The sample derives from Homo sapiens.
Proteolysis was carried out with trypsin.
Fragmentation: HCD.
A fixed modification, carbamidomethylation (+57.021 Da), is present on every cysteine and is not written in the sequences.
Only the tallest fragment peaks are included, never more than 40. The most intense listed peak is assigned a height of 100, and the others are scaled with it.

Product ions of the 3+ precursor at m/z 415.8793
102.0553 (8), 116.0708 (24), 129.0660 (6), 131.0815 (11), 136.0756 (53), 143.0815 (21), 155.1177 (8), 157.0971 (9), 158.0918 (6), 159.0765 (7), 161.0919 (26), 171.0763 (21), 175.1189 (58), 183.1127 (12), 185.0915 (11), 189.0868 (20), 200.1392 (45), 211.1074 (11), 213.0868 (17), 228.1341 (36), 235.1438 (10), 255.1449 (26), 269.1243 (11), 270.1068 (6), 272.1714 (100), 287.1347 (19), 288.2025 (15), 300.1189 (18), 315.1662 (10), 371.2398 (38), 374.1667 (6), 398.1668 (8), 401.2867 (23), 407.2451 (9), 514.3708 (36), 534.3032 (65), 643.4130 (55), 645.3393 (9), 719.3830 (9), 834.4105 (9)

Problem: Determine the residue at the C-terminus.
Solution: That is arginine (R).

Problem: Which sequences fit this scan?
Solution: NLSPDGQYVPR
Certainty: firm, 99%

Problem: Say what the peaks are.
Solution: 136.0756 = imm Y; 157.0971 = int(SP-CO); 158.0918 = y1-NH3; 175.1189 = y1; 185.0915 = int(SP); 200.1392 = a2; 211.1074 = b2-NH3; 213.0868 = int(PD); 228.1341 = b2; 255.1449 = y2-NH3; 270.1068 = int(PDG); 272.1714 = y2; 300.1189 = int(SPD); 315.1662 = b3; 371.2398 = y3; 398.1668 = int(PDGQ); 534.3032 = y4; 645.3393 = y5-NH3; 719.3830 = y6; 834.4105 = y7

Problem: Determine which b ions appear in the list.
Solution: b2 and b3.

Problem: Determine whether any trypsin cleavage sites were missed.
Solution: No site was missed.

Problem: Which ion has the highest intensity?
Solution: m/z 272.1714 is identified as y2, representing the last 2 residues (PR), charge 1+.

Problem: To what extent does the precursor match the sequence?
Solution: The calculated m/z comes out at 415.8789, for an error of +0.9 ppm.